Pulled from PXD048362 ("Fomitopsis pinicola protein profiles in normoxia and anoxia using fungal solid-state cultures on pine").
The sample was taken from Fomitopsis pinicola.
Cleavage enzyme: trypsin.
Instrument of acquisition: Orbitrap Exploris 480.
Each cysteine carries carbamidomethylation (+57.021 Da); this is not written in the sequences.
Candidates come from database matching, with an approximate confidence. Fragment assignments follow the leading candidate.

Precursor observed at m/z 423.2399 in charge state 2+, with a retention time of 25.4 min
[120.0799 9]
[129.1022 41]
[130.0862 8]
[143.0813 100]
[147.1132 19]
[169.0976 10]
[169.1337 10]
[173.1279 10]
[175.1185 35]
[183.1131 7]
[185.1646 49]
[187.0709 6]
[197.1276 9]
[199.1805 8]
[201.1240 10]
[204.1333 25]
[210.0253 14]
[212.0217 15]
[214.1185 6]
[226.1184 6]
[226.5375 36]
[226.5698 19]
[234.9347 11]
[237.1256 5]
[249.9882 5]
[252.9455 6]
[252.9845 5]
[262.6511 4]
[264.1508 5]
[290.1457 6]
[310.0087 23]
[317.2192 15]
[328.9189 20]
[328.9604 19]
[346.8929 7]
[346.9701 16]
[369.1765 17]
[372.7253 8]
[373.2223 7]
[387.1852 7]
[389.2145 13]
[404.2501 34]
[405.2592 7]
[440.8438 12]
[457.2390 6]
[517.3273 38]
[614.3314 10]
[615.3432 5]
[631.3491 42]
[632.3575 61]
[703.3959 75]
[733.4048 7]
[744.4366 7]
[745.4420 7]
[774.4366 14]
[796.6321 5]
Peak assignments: {"147.1132": "y1 +K", "204.1333": "y2 +G", "317.2192": "y3 +L", "404.2501": "y4 +S", "517.3273": "y5 +I", "632.3575": "y6 +D", "703.3959": "y7 +A", "774.4366": "y8 +A", "143.0813": "b2 +AA", "214.1185": "b3 +A", "129.1022": "y1-H2O", "130.0862": "y1-NH3", "615.3432": "y6-NH3", "173.1279": "int. IS-CO", "183.1131": "int. IS-H2O", "187.0709": "int. AD", "201.1240": "int. IS", "387.1852": "int. ADIS"}
Best match: AAADISLGK
How sure: near certain, 99%
Mods: none; Molecular formula: C36H64N10O13; Precursor mass error: -0.2 ppm; Cleavages seen: 8 of 8; Observed mass: 844.465 Da; Order not shown by the fragments: none